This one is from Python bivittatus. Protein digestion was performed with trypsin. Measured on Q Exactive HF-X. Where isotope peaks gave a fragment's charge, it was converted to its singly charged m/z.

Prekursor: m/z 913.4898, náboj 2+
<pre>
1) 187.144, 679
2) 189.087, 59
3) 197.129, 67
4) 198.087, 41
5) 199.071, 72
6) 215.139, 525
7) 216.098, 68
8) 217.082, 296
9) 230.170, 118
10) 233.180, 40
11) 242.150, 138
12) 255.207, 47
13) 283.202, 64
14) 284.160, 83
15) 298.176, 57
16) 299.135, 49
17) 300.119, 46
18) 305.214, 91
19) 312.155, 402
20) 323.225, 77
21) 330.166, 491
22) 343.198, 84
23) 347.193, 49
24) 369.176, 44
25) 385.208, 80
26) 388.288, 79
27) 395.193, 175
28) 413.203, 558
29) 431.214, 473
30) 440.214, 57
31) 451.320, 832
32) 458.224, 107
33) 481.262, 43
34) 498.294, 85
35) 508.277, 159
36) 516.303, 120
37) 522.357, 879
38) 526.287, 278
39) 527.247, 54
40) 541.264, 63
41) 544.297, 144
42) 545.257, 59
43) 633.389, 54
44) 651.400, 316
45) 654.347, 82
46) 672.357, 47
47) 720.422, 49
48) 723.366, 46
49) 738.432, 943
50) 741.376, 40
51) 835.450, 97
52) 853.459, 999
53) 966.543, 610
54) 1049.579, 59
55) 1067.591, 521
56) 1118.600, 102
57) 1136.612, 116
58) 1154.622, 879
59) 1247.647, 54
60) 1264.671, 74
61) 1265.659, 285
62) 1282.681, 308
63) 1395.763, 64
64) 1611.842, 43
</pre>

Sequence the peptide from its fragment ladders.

Precursor: m/z 913.4898; charge: 2+; neutral mass: 1824.965 Da.

y ladder as read from the C-terminus, with water plus a proton (19.018) as the base:
y1 451.320: +432.302 = K(+304.21)
y2 522.357: +71.037 = A
y3 651.400: +129.043 = E
y4 738.432: +87.032 = S
y5 853.459: +115.027 = D
y6 966.543: +113.084 = L/I
y7 1067.591: +101.048 = T
y8 1154.622: +87.031 = S
y9 1282.681: +128.059 = Q
y10 1395.763: +113.082 = L/I
y12 1611.842: +216.079 = maybe D + T, or E + S; order not shown
From the last y ion up to MH+: 214.13 = maybe L/I + T; order not shown

b ions, from the N-terminus, starting at a proton (1.007):
b2 215.139: +214.132 = maybe L/I + T; order not shown
b3 330.166: +115.027 = D
b4 431.214: +101.048 = T
b5 544.297: +113.083 = L/I
b6 672.357: +128.060 = Q

Combined: <gap 214.132>DTLQSTLDSEAK(+304.21). These steps give only the mass of each gap. Mass does not tell L from I, so L stands for either.

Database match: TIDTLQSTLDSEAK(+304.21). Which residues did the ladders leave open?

The gap of 214.132 is TI, calculated 214.132.
The whole peptide comes to 1824.964 Da, against 1824.965 measured.

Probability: 0.99
Peak assignments: {"a2": 187.144, "int ST": 189.087, "b2-H2O": 197.129, "int QS-H2O": 198.087, "int DT-H2O": 199.071, "b2": 215.139, "int QS": 216.098, "int DT": 217.082, "int LQ": 242.150, "intact tag": 305.214, "b3-H2O": 312.155, "b3": 330.166, "int TLQ": 343.198, "b4-H2O": 413.203, "b4": 431.214, "y1": 451.320, "int DTLQ": 458.224, "a5": 516.303, "y2": 522.357, "b5-H2O": 526.287, "b5": 544.297, "y3-H2O": 633.389, "y3": 651.400, "b6-H2O": 654.347, "b6": 672.357, "y4-H2O": 720.422, "y4": 738.432, "b7-H2O": 741.376, "y5-H2O": 835.450, "y5": 853.459, "y6": 966.543, "y7-H2O": 1049.579, "y7": 1067.591, "y8-H2O": 1136.612, "y8": 1154.622, "y9-H2O": 1264.671, "y9-NH3": 1265.659, "y9": 1282.681, "y10": 1395.763, "y12": 1611.842}